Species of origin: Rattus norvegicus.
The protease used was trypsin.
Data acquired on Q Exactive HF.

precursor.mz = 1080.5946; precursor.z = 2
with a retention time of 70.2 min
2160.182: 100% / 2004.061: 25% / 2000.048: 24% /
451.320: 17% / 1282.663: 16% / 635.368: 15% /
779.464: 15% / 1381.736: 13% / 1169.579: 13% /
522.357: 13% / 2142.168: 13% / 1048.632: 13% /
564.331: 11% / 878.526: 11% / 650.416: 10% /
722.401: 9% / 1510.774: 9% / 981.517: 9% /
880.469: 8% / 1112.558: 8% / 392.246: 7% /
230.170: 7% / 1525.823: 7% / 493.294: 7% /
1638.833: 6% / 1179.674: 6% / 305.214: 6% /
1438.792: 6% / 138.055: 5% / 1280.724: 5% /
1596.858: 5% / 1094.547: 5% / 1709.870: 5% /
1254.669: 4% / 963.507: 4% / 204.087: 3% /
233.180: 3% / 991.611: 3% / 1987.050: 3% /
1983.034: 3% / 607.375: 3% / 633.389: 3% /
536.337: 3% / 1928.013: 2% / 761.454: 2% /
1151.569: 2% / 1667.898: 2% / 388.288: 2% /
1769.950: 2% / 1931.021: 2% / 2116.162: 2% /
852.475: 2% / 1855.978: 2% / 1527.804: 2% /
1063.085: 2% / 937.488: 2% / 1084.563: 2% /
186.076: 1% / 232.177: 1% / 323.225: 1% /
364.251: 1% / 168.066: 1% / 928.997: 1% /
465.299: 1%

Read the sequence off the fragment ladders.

The precursor has m/z 1080.5946 and charge 2+, which gives a neutral mass of 2159.175 Da.

y ladder, read from the C-terminal end, beginning with water plus a proton (19.018):
y1 451.320: +432.302 = K(+304.21)
y2 522.357: +71.037 = A
y3 650.416: +128.059 = Q
y4 779.464: +129.048 = E
y5 878.526: +99.062 = V
y6 991.611: +113.085 = L/I
y7 1048.632: +57.021 = G
y8 1179.674: +131.042 = M
y9 1280.724: +101.050 = T
y11 1438.792: +158.068 = a gap that may be A + S, or G + T (this step gives no order)
y12 1525.823: +87.031 = S
y13 1596.858: +71.035 = A
y14 1667.898: +71.040 = A
Interval from the last y ion to the full peptide (MH+): 492.28 = a gap that may be G + M, or S + T, after taking off the terminal +304.21 (this step gives no order)

Here is the b series, read from the N-terminus and starting from a proton (1.007):
b1 392.246: +391.239 = S with the terminal +304.21
b2 493.294: +101.048 = T
b3 564.331: +71.037 = A
b4 635.368: +71.037 = A
b5 722.401: +87.033 = S
b7 880.469: +158.068 = a gap that may be A + S, or G + T (this step gives no order)
b8 981.517: +101.048 = T
b9 1112.558: +131.041 = M
b10 1169.579: +57.021 = G
b11 1282.663: +113.084 = L/I
b12 1381.736: +99.073 = V
b13 1510.774: +129.038 = E
b14 1638.833: +128.059 = Q
b15 1709.870: +71.037 = A
Beyond the last b ion, up to the whole peptide (MH+, less water): 432.30 = K(+304.21)

From these steps alone: [TMTpro]-STAAS[gap 158.068]TMGLVEQAK[TMTpro]. L is written for L/I.

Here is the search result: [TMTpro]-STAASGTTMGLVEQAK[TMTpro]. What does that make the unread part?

GT accounts for the 158.068 gap (calc. 158.069).
Peptide mass: 2159.175 Da (calculated).

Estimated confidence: confident
What each peak is:
tag ion: 305.21
a1: 364.25
b1: 392.25
y1: 451.32
a2: 465.30
b2: 493.29
y2: 522.36
a3: 536.34
b3: 564.33
a4: 607.38
y3-NH3: 633.39
b4: 635.37
y3: 650.42
b5: 722.40
y4-H2O: 761.45
y4: 779.46
a7: 852.48
y5: 878.53
b7: 880.47
b8-H2O: 963.51
b8: 981.52
y6: 991.61
y7: 1048.63
a9: 1084.56
b9-H2O: 1094.55
b9: 1112.56
b10-H2O: 1151.57
b10: 1169.58
y8: 1179.67
a11: 1254.67
y9: 1280.72
b11: 1282.66
b12: 1381.74
y11: 1438.79
b13: 1510.77
y12: 1525.82
y13: 1596.86
b14: 1638.83
y14: 1667.90
b15: 1709.87
p: 2160.18